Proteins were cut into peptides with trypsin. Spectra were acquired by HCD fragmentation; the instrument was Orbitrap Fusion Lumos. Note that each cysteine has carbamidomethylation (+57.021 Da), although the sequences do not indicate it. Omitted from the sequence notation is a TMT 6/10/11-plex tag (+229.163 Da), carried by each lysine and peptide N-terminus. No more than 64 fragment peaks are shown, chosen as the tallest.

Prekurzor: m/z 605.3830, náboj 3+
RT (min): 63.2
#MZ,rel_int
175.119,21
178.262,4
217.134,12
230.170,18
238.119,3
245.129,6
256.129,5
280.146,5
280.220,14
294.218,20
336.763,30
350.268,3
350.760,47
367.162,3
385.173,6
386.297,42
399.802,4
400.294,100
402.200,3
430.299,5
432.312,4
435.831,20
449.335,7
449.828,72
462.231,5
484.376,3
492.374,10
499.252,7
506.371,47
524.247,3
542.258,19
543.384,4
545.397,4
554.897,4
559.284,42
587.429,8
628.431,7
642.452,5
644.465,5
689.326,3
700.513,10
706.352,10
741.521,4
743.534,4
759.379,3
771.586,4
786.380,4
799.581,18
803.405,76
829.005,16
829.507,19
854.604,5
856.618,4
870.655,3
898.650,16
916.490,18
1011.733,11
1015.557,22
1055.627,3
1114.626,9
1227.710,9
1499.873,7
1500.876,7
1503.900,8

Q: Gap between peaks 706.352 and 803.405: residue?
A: Observed difference: 97.053. Matching residue: proline (P). Residue mass: 97.053.

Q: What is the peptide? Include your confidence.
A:
  KLVVLPFPGTER [0.99]

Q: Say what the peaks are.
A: 175.119 = y1; 462.231 = y4; 559.284 = y5; 280.146 = y5 2+; 706.352 = y6; 803.405 = y7; 916.490 = y8; 1015.557 = y9; 1114.626 = y10; 1227.710 = y11; 587.429 = b1; 294.218 = b1 2+; 700.513 = b2; 350.760 = b2 2+; 799.581 = b3; 400.294 = b3 2+; 898.650 = b4; 449.828 = b4 2+; 1011.733 = b5; 506.371 = b5 2+; 554.897 = b6 2+; 628.431 = b7 2+; 542.258 = y5-NH3; 689.326 = y6-NH3; 786.380 = y7-NH3; 771.586 = a3; 870.655 = a4; 217.134 = internal-PF-CO; 238.119 = internal-PGT-H2O; 245.129 = internal-PF; 256.129 = internal-PGT; 385.173 = internal-PGTE; 230.170 = tag ion

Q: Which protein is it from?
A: Fetuin-B-like protein (H671_4g12666, A0A061I2I4), residues 390 to 401; it is shared, with other genes numbering 2.

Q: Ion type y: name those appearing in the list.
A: y1, y4, y5, y6, y7, y8, y9, y10 and y11.

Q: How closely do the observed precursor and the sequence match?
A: Expected m/z 605.3817; deviation +2.2 ppm.